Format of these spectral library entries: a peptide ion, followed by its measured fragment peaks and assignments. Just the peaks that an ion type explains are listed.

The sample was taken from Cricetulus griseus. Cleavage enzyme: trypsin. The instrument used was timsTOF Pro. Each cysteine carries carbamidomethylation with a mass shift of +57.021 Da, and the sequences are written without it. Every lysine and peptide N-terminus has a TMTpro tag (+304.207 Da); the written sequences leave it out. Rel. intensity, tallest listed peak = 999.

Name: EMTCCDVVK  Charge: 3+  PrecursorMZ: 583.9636
434.257 999 b1
436.093 113 internal-CCD
451.318 876 y1
537.304 296 a2
547.284 78 b2-H2O
550.388 990 y2
565.298 949 b2
638.347 292 a3
648.333 576 b3-H2O
649.460 203 y3
666.343 958 b3
764.485 100 y4
798.386 129 a4
826.374 314 b4
1101.436 109 b6
Conf.: 99%